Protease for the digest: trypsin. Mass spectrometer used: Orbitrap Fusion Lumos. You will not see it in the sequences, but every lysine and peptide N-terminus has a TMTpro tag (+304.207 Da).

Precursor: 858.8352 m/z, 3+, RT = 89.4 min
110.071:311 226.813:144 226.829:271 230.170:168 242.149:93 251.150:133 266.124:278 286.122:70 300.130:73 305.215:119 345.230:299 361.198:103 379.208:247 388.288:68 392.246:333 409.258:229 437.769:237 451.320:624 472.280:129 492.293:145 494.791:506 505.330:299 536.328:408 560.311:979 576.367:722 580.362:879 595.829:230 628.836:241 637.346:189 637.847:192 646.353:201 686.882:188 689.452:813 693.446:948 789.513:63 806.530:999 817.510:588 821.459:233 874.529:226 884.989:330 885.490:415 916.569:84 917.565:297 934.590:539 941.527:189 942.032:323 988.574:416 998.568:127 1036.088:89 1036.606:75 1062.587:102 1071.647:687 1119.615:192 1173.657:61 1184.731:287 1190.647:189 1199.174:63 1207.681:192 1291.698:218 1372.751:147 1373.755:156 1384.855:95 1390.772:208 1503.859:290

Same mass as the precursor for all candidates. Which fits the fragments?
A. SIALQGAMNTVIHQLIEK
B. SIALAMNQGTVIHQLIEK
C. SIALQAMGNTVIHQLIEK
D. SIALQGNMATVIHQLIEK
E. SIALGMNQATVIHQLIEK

D

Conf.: 99%
Labelled peaks: 110.071 -> immonium H | 242.149 -> internal-LQ | 251.150 -> internal-IH | 266.124 -> internal-HQ | 300.130 -> internal-QGN | 305.215 -> whole tag | 379.208 -> internal-IHQ | 392.246 -> b1 | 451.320 -> y1 | 492.293 -> internal-IHQL | 505.330 -> b2 | 536.328 -> y6++ | 576.367 -> b3 | 580.362 -> y2 | 689.452 -> b4 | 693.446 -> y3 | 789.513 -> a5 | 806.530 -> y4 | 817.510 -> b5 | 874.529 -> b6 | 884.989 -> b14++ | 885.490 -> b14++ M+1 | 917.565 -> y5-NH3 | 934.590 -> y5 | 941.527 -> b15++ | 942.032 -> b15++ M+1 | 988.574 -> b7 | 1062.587 -> b17++ | 1071.647 -> y6 | 1119.615 -> b8 | 1184.731 -> y7 | 1190.647 -> b9 | 1291.698 -> b10 | 1372.751 -> b11-H2O | 1373.755 -> b11-H2O M+1 | 1384.855 -> y9 | 1390.772 -> b11 | 1503.859 -> b12